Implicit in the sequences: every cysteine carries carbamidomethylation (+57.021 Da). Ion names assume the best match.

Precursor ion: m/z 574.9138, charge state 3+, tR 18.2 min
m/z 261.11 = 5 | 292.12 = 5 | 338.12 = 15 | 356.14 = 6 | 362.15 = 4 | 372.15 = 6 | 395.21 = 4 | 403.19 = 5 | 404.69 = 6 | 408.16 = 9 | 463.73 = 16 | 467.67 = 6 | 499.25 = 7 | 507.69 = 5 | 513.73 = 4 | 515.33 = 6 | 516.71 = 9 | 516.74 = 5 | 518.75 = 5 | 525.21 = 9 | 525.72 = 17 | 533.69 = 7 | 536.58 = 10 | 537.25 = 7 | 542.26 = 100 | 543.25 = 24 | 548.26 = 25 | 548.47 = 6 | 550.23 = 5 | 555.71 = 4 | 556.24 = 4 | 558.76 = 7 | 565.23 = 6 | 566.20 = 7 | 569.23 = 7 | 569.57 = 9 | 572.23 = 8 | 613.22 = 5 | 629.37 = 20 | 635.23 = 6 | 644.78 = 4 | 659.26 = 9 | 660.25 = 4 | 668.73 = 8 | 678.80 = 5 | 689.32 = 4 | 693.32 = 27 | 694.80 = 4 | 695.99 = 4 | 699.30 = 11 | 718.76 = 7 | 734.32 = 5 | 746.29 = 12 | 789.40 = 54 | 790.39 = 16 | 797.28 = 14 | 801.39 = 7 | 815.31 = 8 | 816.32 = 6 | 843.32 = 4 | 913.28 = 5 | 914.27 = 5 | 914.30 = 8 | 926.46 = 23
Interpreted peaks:
| m/z | ion |
|---|---|
| 515.33 | y4 |
| 629.37 | y5 |
| 789.40 | y6 |
| 395.21 | y6 2+ |
| 926.46 | y7 |
| 463.73 | y7 2+ |
| 499.25 | y8 2+ |
| 644.78 | y10 2+ |
| 693.32 | y11 2+ |
| 338.12 | b2 |
| 797.28 | b6 |
| 467.67 | b7 2+ |
| 668.73 | b10 2+ |
| 699.30 | b6-H3PO4 |
| 542.26 | prec-H3PO4 3+ |
| 569.23 | prec-NH3 3+ |
Best hit: RT(+79.97)PMCAHCNQVIR
Estimated probability: 0.99
Could also be: none close
Modifications: phosphorylation on T2
Elemental formula: C65H112N25O22PS3
Calculated mass: 1721.7314 Da
Precursor error: -6.8 ppm
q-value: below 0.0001
Protein: PDZ and LIM domain protein 5 (PDLIM5, Q96HC4)
Species: Homo sapiens
Measured neutral mass: 1721.720 Da
Order taken from the database: R1-T2, M4-C5, V11-R13

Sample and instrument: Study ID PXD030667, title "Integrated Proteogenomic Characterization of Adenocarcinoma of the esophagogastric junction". The sample material stems from Homo sapiens. The digestion used trypsin. Instrument for these spectra: autoflex.